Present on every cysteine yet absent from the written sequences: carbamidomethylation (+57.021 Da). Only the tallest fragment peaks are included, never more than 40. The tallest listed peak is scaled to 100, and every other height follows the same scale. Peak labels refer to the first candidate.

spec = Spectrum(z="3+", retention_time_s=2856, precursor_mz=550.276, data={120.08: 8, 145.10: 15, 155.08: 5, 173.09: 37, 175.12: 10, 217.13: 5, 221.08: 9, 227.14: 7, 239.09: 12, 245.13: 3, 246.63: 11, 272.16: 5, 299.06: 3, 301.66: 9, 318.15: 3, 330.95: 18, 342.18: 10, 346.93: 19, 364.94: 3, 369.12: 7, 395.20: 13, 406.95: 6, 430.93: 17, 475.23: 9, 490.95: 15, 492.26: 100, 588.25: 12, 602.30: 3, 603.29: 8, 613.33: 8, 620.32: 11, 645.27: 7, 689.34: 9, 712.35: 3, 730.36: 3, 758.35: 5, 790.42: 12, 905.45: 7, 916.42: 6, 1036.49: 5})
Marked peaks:
y1 +R: 175.12
y3 +GY: 395.20
y4 +P: 492.26
y4++: 246.63
y5 +Q: 620.32
y7 +GL: 790.42
y8 +D: 905.45
y9 +M: 1036.49
y12++ +PPF: 689.34
b2 +TA: 173.09
b3 +V: 272.16
b6 +PPF: 613.33
b9 +MDG: 916.42
y4-NH3: 475.23
y5-NH3: 603.29
y13-NH3++: 730.36
b2-H2O: 155.08
a2: 145.10
int PF-CO: 217.13
int PF: 245.13
int PGY: 318.15
int PPF: 342.18
int PPFMD: 588.25
int PPFMDG: 645.27
imm F: 120.08
Proposed peptides:
  TAVPPFMDGLQPGYR	confident
Chemical formula: C75H113N19O21S
Theoretical neutral mass: 1647.8079 Da
Bond coverage: 10 of 14
Source protein: Protein shisa-2 homolog (SHISA2, Q6UWI4)
Residues: 260-274
Organism: Homo sapiens
Measured neutral mass: 1647.806 Da
Residues whose order the peaks leave open: T1-A2, P4-F6, G13-Y14

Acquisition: This sample is of Homo sapiens origin. The fragments were produced by HCD.